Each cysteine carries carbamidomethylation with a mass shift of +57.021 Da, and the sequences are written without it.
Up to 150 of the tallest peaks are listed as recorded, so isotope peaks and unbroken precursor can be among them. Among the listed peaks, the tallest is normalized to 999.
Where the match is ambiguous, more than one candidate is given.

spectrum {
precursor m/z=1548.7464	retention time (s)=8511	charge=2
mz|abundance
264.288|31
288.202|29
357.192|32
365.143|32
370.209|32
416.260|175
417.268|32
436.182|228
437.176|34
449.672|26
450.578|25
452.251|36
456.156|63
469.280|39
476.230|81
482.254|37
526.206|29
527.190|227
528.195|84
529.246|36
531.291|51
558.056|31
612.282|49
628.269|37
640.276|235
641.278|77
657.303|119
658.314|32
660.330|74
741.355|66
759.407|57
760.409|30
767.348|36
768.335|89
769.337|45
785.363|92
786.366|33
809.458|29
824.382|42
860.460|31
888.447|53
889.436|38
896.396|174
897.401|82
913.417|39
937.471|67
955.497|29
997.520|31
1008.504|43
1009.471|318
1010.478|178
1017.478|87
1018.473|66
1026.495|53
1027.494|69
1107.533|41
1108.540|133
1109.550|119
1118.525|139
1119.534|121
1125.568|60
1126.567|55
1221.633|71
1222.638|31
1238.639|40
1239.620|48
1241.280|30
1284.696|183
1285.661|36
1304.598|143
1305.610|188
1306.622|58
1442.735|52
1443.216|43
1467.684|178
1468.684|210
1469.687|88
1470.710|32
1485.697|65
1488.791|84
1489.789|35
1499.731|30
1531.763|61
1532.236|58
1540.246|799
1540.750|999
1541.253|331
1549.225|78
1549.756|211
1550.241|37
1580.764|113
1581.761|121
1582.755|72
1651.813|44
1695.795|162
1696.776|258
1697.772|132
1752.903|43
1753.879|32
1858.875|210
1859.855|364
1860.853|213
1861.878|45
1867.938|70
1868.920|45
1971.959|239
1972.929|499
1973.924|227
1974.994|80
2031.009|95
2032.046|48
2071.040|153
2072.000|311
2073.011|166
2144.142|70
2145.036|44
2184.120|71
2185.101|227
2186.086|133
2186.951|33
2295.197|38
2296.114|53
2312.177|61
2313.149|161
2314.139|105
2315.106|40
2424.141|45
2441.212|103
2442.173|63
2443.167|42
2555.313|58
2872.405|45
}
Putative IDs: {"QPSCALQQLVLYDIYWTEEVEDQLR": 0.99}
Modifications: only the fixed ones
Chemical formula: C138H210N34O45S
Precursor error: -4.1 ppm
Explained intensity: 56%
Bond coverage: 18 of 24
Organism: Cricetulus griseus
Neutral mass: 3095.478 Da
Labelled peaks:
288.202 y_2
416.260 y_3
531.291 y_4
660.330 y_5
759.407 y_6
888.447 y_7
1017.478 y_8
1118.525 y_9
1304.598 y_10
1467.684 y_11
1580.764 y_12
1695.795 y_13
1858.875 y_14
1971.959 y_15
2071.040 y_16
2184.120 y_17
2312.177 y_18
657.303 b_6
785.363 b_7
913.417 b_8
1026.495 b_9
1125.568 b_10
1238.639 b_11
1027.494 y_16-NH3++
456.156 b_4-NH3
526.206 b_5-H2O
527.190 b_5-NH3
640.276 b_6-NH3
767.348 b_7-H2O
768.335 b_7-NH3
896.396 b_8-NH3
1008.504 b_9-H2O
1009.471 b_9-NH3
1108.540 b_10-NH3
1221.633 b_11-NH3
1499.731 b_13-NH3
1540.246 precursor-NH3++
370.209 int(LQQ)
469.280 int(QQLV)
529.246 int(PSCAL)
417.268 y_3 isotope
528.195 b_5-NH3 isotope
641.278 b_6-NH3 isotope
760.409 y_6 isotope
769.337 b_7-NH3 isotope
786.366 b_7 isotope
897.401 b_8-NH3 isotope
1010.478 b_9-NH3 isotope
1018.473 y_8 isotope
1109.550 b_10-NH3 isotope
1119.534 y_9 isotope
1126.567 b_10 isotope
1222.638 b_11-NH3 isotope
1305.610 y_10 isotope
1306.622 y_10 2nd isotope
1468.684 y_11 isotope
1469.687 y_11 2nd isotope
1540.750 precursor-NH3++ isotope
1541.253 precursor-NH3++ 2nd isotope
1581.761 y_12 isotope
1582.755 y_12 2nd isotope

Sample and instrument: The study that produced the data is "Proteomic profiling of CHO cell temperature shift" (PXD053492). The origin of the sample is Cricetulus griseus. Experimental condition: strain: CHO-K1 (monoclonal antibody producing); material: cells; medium: SFM-II; treatment: temperature shift to 31 °C. Digest: trypsin. Precursors were fragmented using HCD; instrument: Orbitrap Eclipse.